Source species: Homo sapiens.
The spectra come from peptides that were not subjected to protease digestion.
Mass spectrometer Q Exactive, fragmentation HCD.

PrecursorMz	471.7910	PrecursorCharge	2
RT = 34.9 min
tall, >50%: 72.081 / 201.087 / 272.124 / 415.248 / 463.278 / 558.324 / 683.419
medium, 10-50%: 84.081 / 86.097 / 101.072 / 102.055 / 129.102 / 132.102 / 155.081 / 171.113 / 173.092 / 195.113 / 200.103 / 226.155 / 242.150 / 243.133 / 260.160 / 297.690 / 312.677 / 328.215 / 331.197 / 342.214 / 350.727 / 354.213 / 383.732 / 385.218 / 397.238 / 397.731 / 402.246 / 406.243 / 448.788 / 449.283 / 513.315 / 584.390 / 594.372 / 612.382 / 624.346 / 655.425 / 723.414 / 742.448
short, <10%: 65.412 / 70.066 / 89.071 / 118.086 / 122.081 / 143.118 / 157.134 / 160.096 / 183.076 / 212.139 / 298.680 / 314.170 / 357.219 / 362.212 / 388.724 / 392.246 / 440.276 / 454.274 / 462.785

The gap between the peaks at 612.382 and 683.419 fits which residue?
Between the peaks lies a gap of 71.037, matching alanine (A), for which the residue mass is 71.037.

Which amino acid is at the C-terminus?
L/I, that is, leucine or isoleucine.

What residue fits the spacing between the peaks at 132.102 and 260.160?
The gap is 128.058, which matches glutamine (Q), residue mass 128.059.

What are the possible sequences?
REVKVAQL - almost certain, 98%

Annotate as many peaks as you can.
y1 132.102
y2 260.160
y3 331.197
b3 385.218
b4 513.315
b5 612.382
b6 683.419
b6²⁺ 342.214
b7²⁺ 406.243
y2-H2O 242.150
y2-NH3 243.133
y3-NH3 314.170
b5-H2O 594.372
b5-H2O²⁺ 297.690
b7-H2O²⁺ 397.238
b7-NH3²⁺ 397.731
a5 584.390
a6 655.425
p-H2O²⁺ 462.785
p-NH3²⁺ 463.278
imm. V 72.081
imm. K-NH3 84.081
imm. L/I 86.097
imm. Q 101.072
imm. E 102.055

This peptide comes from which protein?
DNA topoisomerase 2-alpha (TOP2A, P11388), residues 740 to 747; number of other genes with the same peptide: 1.